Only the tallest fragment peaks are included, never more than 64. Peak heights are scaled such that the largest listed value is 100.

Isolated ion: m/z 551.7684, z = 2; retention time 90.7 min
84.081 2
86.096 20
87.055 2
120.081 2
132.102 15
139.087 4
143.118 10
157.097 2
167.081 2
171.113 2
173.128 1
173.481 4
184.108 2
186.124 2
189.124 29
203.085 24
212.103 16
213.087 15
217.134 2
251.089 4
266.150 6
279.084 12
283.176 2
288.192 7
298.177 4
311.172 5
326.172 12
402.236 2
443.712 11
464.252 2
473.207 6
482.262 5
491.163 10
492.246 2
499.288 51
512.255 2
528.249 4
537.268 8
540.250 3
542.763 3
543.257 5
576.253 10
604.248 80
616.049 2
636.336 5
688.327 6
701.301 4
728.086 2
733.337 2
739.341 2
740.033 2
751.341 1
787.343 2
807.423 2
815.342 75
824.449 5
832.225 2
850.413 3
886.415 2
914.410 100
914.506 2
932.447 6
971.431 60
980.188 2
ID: M(ox)MPDLPNVGL
ID confidence: 50%
Competing matches: MM(ox)PDLPNVGL [45%]
Same sequence; the site is what is uncertain.
Source protein: Elongator complex protein 3 (ELP3, Q9H9T3)
Protein positions: 285-294
Precursor neutral mass: 1101.522 Da
Fragment annotation under the best match:
mz,ion
86.096,immonium L/I
87.055,immonium N
132.102,y(1)
157.097,int VG
171.113,y(2)-H2O
184.108,int PN-CO
189.124,y(2)
212.103,int PN
213.087,int PD
251.089,a(2)
279.084,b(2)
288.192,y(3)
311.172,int PNV
326.172,int PDL
402.236,y(4)
482.262,y(5)-NH3
491.163,b(4)
499.288,y(5)
537.268,int PDLPN
540.250,b(5)-CH4SO
542.763,p-H2O²⁺
543.257,p-NH3²⁺
576.253,a(5)
604.248,b(5)
636.336,int PDLPNV
701.301,b(6)
751.341,b(7)-CH4SO
807.423,y(8)-NH3
815.342,b(7)
824.449,y(8)
850.413,b(8)-CH4SO
886.415,a(8)
914.410,b(8)
971.431,b(9)

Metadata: In terms of species, the sample is from Homo sapiens. The peptides were not produced by a protease digestion step. The mass spectrometer was Orbitrap Fusion.